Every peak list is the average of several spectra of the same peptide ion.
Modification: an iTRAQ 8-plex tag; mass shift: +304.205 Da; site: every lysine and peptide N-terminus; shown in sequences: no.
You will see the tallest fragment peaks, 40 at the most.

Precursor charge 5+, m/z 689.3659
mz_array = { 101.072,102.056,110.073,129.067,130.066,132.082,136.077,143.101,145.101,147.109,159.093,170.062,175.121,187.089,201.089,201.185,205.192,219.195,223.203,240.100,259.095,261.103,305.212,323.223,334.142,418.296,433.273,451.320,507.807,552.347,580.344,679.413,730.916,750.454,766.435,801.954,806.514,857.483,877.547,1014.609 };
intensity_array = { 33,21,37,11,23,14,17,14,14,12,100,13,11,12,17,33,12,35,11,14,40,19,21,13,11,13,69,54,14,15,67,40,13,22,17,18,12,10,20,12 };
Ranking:
1. QFVAEQGDSLFWQAAFDALHAQQVK (90%)
Mods: only the fixed ones; Calculated monoisotopic mass: 3441.7931 Da; Bonds covered: 11 of 24; Source protein: 4-alpha-glucanotransferase (malQ, P15977)
Peaks accounted for: y1 (451.320) | y4 (806.514) | y5 (877.547) | y6 (1014.609) | y6^2+ (507.807) | y10^2+ (730.916) | y11^2+ (766.435) | y12^2+ (801.954) | b1 (433.273) | b2 (580.344) | b3 (679.413) | b4 (750.454) | a2 (552.347) | AE internal (201.089) | AFD internal (334.142) | Q immonium (101.072) | E immonium (102.056) | H immonium (110.073) | W immonium (159.093) | intact tag (305.212)

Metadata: This sample is of Escherichia coli origin. Fragmentation was done with HCD.